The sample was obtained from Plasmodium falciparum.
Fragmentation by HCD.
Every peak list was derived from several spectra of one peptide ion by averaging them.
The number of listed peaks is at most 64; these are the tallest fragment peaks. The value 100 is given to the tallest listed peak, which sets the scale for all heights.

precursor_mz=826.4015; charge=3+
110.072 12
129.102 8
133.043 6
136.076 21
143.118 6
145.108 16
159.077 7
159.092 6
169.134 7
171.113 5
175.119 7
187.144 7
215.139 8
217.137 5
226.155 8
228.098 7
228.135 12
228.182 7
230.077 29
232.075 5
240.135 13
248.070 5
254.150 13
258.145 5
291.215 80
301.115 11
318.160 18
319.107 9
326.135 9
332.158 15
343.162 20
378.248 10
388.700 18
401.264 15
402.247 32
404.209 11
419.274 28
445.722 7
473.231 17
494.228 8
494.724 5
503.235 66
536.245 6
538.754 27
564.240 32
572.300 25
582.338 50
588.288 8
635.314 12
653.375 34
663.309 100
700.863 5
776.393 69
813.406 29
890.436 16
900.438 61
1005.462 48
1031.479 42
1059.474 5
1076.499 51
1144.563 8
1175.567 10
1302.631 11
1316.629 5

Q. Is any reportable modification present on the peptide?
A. Yes, an iTRAQ 4-plex tag on the N-terminus, carbamidomethylation on C2, carbamidomethylation on C3, carbamidomethylation on C15 and an iTRAQ 4-plex tag on K19.

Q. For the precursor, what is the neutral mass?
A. Result 2476.183 Da; calc: (m/z − 1.00728) × 3.

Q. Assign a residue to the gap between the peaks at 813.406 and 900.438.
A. The gap is 87.032, which matches serine (S), residue mass 87.032.

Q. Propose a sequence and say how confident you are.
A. (itraq4)-VC(cam)C(cam)VLNDAVGTLMSC(cam)AYQK(itraq4)
Probability: 99%

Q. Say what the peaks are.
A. [(291.215, "y1"), (419.274, "y2"), (582.338, "y3"), (653.375, "y4"), (813.406, "y5"), (900.438, "y6"), (1031.479, "y7"), (1144.563, "y8"), (1302.631, "y10"), (404.209, "b2"), (564.240, "b3"), (663.309, "b4"), (776.393, "b5"), (890.436, "b6"), (1005.462, "b7"), (1076.499, "b8"), (1175.567, "b9"), (401.264, "y2-18"), (402.247, "y2-17"), (1059.474, "b8-17"), (536.245, "a3"), (635.314, "a4"), (143.118, "internal AV-28"), (159.077, "internal GT"), (171.113, "internal AV"), (187.144, "internal TL-28"), (215.139, "internal TL"), (228.135, "internal LN"), (230.077, "internal ND"), (232.075, "internal C(cam)A"), (240.135, "internal VGT-18"), (248.070, "internal SC(cam)"), (258.145, "internal VGT"), (301.115, "internal NDA"), (319.107, "internal SC(cam)A"), (343.162, "internal LND"), (133.043, "Imm-C(cam)"), (136.076, "Imm-Y"), (145.108, "whole tag")]